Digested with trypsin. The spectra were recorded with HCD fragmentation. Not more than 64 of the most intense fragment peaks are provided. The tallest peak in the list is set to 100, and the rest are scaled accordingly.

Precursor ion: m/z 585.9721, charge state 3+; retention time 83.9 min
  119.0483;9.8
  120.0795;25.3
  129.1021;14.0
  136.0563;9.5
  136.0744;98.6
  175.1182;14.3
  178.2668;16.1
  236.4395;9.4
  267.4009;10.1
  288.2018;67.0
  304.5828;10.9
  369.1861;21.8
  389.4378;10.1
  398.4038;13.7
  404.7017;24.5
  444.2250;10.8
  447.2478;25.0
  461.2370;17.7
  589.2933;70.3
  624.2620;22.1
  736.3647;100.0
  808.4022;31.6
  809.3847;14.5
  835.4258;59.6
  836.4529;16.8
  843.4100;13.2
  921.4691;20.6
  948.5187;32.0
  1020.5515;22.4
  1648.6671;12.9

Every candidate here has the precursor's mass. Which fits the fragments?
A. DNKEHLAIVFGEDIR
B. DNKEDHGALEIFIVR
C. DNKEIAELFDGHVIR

DNKEHLAIVFGEDIR, listed as A. Matching the b and y ions to the spectrum gives 13 for A, 1 for B and 2 for C.

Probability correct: 99%
What each peak is: {"y1": 175.1182, "y2": 288.2018, "y5": 589.2933, "y6": 736.3647, "y7": 835.4258, "y8": 948.5187, "b5": 624.2620, "b6^2+": 369.1861, "b7": 808.4022, "b7^2+": 404.7017, "b8": 921.4691, "b8^2+": 461.2370, "b9": 1020.5515, "immonium F": 120.0795}